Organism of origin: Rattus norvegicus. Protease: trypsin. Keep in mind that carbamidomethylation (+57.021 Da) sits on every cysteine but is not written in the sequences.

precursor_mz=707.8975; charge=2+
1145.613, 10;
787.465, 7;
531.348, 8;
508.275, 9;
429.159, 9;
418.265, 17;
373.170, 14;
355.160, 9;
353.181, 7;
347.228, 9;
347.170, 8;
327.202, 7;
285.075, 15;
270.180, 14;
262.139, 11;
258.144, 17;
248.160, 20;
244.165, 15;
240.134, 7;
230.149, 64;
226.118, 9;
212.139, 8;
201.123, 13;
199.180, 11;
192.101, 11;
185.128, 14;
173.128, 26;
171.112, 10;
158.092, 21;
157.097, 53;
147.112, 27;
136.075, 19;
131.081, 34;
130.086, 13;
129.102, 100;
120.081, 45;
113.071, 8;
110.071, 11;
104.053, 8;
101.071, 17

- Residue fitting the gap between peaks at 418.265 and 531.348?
  The gap comes to 113.083. The residue that fits is leucine or isoleucine (L/I), residue mass 113.084.

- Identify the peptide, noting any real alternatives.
  [Carbamyl]-ILGSDVQQIAVTK
Match confidence: 0.90

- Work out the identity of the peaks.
  - imm(Q), 101.07
- a1, 129.10
- y1-NH3, 130.09
- y1, 147.11
- b1, 157.10
- int LG, 171.11
- int VT-CO, 173.13
- int IA, 185.13
- int VT, 201.12
- y2-H2O, 230.15
- int LGS-H2O, 240.13
- y2, 248.16
- int LGS, 258.14
- b2, 270.18
- b3, 327.20
- y3, 347.23
- int LGSD, 373.17
- y4, 418.27
- y5, 531.35
- y7, 787.47
- y11, 1145.61

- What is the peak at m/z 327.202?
  The m/z 327.202 peak is b3, meaning the first 3 residues (ILG), charge 1+.

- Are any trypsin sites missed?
  Zero.

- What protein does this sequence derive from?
  Plasminogen (Plg, Q01177), residues 646 to 658.

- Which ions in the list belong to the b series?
  b1, b2 and b3.